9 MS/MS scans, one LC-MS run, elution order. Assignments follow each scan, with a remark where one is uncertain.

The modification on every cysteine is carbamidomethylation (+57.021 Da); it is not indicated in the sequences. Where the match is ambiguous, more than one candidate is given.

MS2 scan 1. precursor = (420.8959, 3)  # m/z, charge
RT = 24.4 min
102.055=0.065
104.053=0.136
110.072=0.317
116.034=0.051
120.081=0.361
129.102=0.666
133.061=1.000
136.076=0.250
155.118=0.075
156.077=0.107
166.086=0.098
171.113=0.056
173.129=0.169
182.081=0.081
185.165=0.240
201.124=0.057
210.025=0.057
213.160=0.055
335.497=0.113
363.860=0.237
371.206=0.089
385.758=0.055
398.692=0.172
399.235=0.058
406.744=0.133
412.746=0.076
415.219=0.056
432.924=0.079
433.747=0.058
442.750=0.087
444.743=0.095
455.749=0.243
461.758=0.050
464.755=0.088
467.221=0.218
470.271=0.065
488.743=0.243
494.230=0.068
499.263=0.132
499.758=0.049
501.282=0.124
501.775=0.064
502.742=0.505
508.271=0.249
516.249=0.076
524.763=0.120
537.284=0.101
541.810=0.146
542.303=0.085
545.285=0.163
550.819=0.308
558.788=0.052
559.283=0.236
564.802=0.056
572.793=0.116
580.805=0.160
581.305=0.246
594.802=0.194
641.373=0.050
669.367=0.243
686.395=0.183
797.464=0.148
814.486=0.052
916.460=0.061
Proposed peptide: VIRNGEKMSIN
Probability correct: 99%
Close rivals: none
Assigned peaks: 102.06 [imm E], 104.05 [imm M], 116.03 [y1-NH3+], 133.06 [y1+], 185.17 [a2+], 213.16 [b2+], 399.24 [b7++], 415.22 [precursor-NH3+++], 455.75 [b8-H2O++], 464.76 [b8++], 499.26 [b9-H2O++], 499.76 [b9-NH3++], 508.27 [b9++], 516.25 [y9-NH3++], 524.76 [y9++], 572.79 [y10-NH3++], 581.31 [y10++], 641.37 [a6+], 669.37 [b6+], 797.46 [b7+]

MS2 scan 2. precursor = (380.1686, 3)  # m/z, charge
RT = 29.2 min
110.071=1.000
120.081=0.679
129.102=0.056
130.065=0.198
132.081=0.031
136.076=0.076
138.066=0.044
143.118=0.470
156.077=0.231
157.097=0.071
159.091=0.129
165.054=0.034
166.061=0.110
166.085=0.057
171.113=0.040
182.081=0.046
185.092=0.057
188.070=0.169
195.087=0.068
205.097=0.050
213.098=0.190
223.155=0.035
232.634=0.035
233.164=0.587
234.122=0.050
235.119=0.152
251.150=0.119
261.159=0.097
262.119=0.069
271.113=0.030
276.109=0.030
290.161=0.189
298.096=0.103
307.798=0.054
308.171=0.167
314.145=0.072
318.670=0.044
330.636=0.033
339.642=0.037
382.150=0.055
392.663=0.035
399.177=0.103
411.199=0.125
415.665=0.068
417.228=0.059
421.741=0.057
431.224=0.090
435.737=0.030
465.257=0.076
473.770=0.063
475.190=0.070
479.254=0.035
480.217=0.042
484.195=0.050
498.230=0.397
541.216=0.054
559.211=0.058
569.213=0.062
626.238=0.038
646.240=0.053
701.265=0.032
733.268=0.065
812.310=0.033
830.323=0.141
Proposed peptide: GIHPSSCHGW as its M+1 isotope
Probability correct: 99%
Close rivals: none
Assigned peaks: 110.07 [imm H], 143.12 [a2+], 159.09 [imm W], 171.11 [b2+], 205.10 [y1+], 262.12 [y2+], 290.16 [b3-H2O+], 308.17 [b3+], 399.18 [y3+], 415.67 [y7++], 475.19 [y8-H2O++], 484.20 [y8++], 559.21 [y4+], 569.21 [int. PSSCH], 626.24 [int. PSSCHG], 646.24 [y5+], 733.27 [y6+], 812.31 [y7-H2O+], 830.32 [y7+]

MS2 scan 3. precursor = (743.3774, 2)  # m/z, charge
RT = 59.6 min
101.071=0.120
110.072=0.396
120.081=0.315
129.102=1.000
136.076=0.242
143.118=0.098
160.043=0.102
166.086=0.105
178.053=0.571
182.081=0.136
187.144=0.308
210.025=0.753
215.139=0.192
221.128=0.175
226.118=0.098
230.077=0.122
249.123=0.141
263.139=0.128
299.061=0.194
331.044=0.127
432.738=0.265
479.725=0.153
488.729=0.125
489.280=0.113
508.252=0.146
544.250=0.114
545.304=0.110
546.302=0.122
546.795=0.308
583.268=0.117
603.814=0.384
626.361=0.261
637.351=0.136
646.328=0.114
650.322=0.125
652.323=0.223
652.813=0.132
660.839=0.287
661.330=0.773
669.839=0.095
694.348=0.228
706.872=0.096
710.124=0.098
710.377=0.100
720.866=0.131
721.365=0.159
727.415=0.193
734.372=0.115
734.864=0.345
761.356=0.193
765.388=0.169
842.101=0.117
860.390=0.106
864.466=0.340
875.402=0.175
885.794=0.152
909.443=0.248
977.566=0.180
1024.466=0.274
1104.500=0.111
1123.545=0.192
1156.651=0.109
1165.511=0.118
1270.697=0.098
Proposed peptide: AVDRAITHLNN(deam)NF
Probability correct: 65%
Close rivals: AVDRAITHLN(deam)NNF (30%)
The doubt is over which residue is modified.
Assigned peaks, taking the likeliest candidate: 110.07 [imm H], 120.08 [imm F], 143.12 [a2+], 166.09 [y1+], 432.74 [b8++], 489.28 [b9++], 546.30 [b10++], 603.81 [b11++], 626.36 [b6+], 652.32 [b12-NH3++], 660.84 [b12++], 710.38 [b7-NH3+], 727.42 [b7+], 734.37 [precursor-H2O++], 734.86 [precursor-NH3++], 860.39 [y7+], 864.47 [b8+]

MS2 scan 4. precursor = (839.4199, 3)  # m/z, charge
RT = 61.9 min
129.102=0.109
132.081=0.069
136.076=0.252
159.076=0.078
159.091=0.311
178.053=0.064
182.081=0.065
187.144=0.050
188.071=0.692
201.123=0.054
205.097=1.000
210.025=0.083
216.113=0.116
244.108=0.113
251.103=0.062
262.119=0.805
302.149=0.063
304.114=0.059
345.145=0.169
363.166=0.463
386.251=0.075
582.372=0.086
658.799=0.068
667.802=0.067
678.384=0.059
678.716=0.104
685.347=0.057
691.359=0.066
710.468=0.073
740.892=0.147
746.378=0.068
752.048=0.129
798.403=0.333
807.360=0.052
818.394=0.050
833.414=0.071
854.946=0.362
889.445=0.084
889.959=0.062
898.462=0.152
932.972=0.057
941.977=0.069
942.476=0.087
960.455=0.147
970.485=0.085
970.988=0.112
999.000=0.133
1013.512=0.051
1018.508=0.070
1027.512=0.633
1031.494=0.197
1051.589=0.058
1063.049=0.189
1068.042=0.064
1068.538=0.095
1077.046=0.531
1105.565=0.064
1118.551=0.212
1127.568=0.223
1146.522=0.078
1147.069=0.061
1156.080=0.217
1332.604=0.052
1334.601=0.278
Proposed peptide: RKTPVKEPN(deam)SENVDISSGGGVTGW as its M+1 isotope
Probability correct: 80%
Close rivals: RKTPVKEPNSEN(deam)VDISSGGGVTGW as its M+1 isotope (10%)
Assigned peaks, taking the likeliest candidate: 159.08 [int. TG], 159.09 [imm W], 201.12 [int. IS], 205.10 [y1+], 244.11 [y2-H2O+], 262.12 [y2+], 363.17 [y3+], 386.25 [b3+], 582.37 [b5+], 691.36 [b12++], 710.47 [b6+], 740.89 [b13++], 798.40 [b14++], 807.36 [y9+], 833.41 [precursor-NH3+++], 854.95 [b15++], 898.46 [b16++], 932.97 [b17-H2O++], 941.98 [b17++], 942.48 [b17++ iso1], 970.49 [b18++], 970.99 [b18++ iso1], 999.00 [b19++], 1018.51 [b20-H2O++], 1027.51 [b20++], 1051.59 [b9+], 1068.04 [b21-H2O++], 1068.54 [b21-NH3++], 1077.05 [b21++], 1127.57 [b22++], 1147.07 [b23-H2O++], 1156.08 [b23++]

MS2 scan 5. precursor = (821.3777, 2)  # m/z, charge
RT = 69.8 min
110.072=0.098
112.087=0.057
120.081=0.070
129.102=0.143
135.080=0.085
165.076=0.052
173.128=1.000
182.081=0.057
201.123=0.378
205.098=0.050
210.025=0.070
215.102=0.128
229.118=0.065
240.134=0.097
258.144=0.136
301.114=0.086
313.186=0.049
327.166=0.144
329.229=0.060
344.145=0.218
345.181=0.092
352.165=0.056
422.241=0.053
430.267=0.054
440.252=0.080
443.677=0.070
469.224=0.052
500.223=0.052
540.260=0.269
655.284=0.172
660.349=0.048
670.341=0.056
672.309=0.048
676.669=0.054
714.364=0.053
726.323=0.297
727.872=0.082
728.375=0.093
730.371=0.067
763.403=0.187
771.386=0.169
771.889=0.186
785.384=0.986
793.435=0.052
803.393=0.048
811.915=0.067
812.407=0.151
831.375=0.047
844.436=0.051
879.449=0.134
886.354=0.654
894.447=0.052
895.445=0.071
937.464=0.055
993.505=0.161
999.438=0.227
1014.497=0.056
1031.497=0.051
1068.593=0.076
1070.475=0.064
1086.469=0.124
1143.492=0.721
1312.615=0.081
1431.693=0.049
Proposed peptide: VDEVQTGGGCTGKFW as its M+1 isotope
Probability correct: 70%
Close rivals: anything else (30%)
Assigned peaks: 120.08 [imm F], 205.10 [y1+], 215.10 [b2+], 344.15 [b3+], 352.17 [y2+], 655.28 [b6-NH3+], 672.31 [b6+], 1070.48 [y10+]

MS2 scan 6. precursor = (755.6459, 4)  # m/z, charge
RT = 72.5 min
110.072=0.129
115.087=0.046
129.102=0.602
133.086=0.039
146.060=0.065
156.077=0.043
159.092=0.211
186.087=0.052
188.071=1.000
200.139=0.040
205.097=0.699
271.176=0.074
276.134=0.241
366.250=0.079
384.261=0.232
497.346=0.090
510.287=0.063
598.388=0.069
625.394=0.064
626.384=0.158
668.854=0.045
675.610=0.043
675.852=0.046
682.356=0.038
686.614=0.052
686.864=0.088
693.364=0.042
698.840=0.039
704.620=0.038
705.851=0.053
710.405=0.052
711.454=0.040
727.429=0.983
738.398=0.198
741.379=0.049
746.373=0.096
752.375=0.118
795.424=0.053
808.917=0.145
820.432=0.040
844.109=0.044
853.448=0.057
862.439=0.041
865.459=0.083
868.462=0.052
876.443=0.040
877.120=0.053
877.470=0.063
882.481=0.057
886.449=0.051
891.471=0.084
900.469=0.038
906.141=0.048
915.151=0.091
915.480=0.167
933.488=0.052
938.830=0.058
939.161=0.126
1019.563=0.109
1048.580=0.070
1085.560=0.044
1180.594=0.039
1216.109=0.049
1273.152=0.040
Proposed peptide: AAKLIQEQHPEEELIKTKQDEVNAAW as its M+1 isotope
Probability correct: 98%
Close rivals: none
Assigned peaks: 110.07 [imm H], 115.09 [a2+], 159.09 [imm W], 205.10 [y1+], 271.18 [b3+], 276.13 [y2+], 366.25 [b4-H2O+], 384.26 [b4+], 497.35 [b5+], 510.29 [b9++], 752.38 [b13++], 808.92 [b14++], 820.43 [b21+++], 853.45 [b22+++], 865.46 [b15++], 891.47 [b23+++], 915.15 [b24+++], 915.48 [b24+++ iso1], 938.83 [b25+++], 939.16 [b25+++ iso1], 1019.56 [b9+]

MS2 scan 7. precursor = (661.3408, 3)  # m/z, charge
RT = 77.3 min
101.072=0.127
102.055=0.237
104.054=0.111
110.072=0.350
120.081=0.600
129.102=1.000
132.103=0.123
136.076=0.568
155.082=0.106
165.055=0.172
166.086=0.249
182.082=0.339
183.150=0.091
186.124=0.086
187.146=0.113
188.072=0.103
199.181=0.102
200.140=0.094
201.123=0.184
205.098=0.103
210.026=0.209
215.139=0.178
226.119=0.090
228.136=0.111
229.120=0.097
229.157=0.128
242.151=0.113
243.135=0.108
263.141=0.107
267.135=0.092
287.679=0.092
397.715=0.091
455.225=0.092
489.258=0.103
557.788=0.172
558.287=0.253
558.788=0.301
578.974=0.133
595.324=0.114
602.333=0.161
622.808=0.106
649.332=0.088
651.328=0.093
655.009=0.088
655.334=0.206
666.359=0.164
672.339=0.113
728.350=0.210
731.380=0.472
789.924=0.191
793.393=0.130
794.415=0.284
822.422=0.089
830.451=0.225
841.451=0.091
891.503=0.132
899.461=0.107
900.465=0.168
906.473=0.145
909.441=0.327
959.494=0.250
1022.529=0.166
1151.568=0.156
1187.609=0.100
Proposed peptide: GRQFLEVELDQAREKY as its M+1 isotope
Probability correct: 99%
Close rivals: none
Assigned peaks: 101.07 [imm Q], 102.06 [imm E], 120.08 [imm F], 136.08 [imm Y], 182.08 [y1+], 201.12 [int. EV-CO], 215.14 [int. LE-CO], 229.12 [int. EV], 243.14 [int. LE], 397.72 [y6++], 455.23 [y7++], 489.26 [b4+], 595.32 [y4+], 602.33 [b5+], 649.33 [y5-NH3+], 655.01 [precursor-H2O+++], 655.33 [precursor-NH3+++], 666.36 [y5+], 731.38 [b6+], 794.42 [y6+], 830.45 [b7+], 900.47 [b15++], 909.44 [y7+], 959.49 [b8+], 1022.53 [y8+], 1151.57 [y9+], 1187.61 [b10+]

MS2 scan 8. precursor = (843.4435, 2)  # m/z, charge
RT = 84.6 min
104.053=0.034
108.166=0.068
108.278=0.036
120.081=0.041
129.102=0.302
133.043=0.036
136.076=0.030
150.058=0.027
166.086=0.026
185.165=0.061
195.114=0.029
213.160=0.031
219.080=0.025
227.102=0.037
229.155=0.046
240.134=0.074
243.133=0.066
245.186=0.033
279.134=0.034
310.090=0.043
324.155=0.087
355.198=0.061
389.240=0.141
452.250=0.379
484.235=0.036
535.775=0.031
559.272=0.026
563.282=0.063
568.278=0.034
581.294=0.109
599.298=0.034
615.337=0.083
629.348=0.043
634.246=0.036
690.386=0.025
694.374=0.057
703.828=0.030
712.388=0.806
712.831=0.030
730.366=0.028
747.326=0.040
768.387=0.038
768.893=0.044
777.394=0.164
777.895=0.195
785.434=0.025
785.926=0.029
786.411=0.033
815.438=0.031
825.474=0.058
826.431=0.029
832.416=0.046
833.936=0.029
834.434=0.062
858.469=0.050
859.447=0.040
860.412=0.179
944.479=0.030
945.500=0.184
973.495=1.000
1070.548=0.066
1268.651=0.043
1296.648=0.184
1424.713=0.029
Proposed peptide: DMACRIILPPEKEL as its M+1 isotope
Probability correct: 99%
Close rivals: none
Assigned peaks: 104.05 [imm M], 133.04 [imm C(cam)], 195.11 [int. PP], 219.08 [a2+], 227.10 [int. PE], 243.13 [y2-H2O+], 324.16 [int. PPE], 355.20 [int. PEK], 389.24 [y3+], 452.25 [int. PPEK], 535.78 [b9++], 581.29 [int. PPEKE], 615.34 [y5+], 634.25 [b5+], 694.37 [y6-H2O+], 712.39 [y6+], 747.33 [b6+], 768.39 [b13-H2O++], 768.89 [b13-NH3++], 777.39 [b13++], 777.90 [b13++ iso1], 785.43 [y13++], 825.47 [y7+], 832.42 [a7+], 833.94 [precursor-H2O++], 834.43 [precursor-NH3++], 860.41 [b7+], 945.50 [a8+], 973.50 [b8+], 1070.55 [b9+], 1268.65 [a11+], 1296.65 [b11+]

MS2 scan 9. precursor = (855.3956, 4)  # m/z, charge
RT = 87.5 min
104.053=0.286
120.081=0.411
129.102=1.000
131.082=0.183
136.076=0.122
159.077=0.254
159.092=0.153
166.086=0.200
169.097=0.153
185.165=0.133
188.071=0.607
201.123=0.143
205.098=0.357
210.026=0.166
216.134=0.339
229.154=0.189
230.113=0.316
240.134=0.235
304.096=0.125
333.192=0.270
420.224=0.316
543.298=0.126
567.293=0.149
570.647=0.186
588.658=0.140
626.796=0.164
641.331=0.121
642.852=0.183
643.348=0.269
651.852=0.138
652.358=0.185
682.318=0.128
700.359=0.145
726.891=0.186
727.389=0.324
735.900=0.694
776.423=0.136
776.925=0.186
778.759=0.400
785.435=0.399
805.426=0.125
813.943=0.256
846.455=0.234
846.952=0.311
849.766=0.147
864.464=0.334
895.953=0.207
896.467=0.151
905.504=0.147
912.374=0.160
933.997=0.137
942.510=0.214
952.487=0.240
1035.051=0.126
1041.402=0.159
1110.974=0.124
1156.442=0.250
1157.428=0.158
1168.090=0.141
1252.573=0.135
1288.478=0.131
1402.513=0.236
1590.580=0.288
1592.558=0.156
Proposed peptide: QKDKKGISTSAASPAVGTVGMDMDEDDDFSKW as its M+2 isotope
Probability correct: 99%
Close rivals: none
Assigned peaks: 104.05 [imm M], 120.08 [b2-H2O++], 131.08 [int. SA-CO], 159.08 [int. SA], 159.09 [imm W], 169.10 [int. PA], 201.12 [int. IS], 205.10 [y1+], 216.13 [int. SK], 230.11 [int. SAA], 240.13 [b2-NH3+], 304.10 [int. GMD], 333.19 [y2+], 420.22 [y3+], 567.29 [y4+], 642.85 [b13-H2O++], 643.35 [b13-NH3++], 651.85 [b13++], 652.36 [b13++ iso1], 682.32 [y5+], 726.89 [b15-H2O++], 727.39 [b15-NH3++], 735.90 [b15++], 776.42 [b16-H2O++], 776.93 [b16-NH3++], 785.44 [b16++], 805.43 [b17-NH3++], 813.94 [b17++], 864.46 [b18++], 912.37 [y7+], 934.00 [b20-NH3++], 942.51 [b20++], 1041.40 [y8+], 1156.44 [y9+], 1402.51 [y11+], 1590.58 [y13+]

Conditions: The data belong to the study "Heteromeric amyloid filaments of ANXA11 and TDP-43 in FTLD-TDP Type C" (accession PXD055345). Sampled organism(s): Homo sapiens. Sarkosyl-insoluble filaments were extracted from cortex of individuals with FTLD-TDP Type C and analysed by chymotryptic peptide mass spectrometry. The aim was to identify the proteins that make up the filaments, including ANXA11 together with TDP-43. Runs are STAGE-tip peptide fractions from two individuals. Conditions of this sample: material: prefrontal cortex, sarkosyl-insoluble filament extract; clinical group: FTLD-TDP type C; extract: sarkosyl-insoluble, chymotrypsin digest; fraction: 3. Digested with chymotrypsin. MS instrument: Q Exactive Plus | fragmentation: HCD.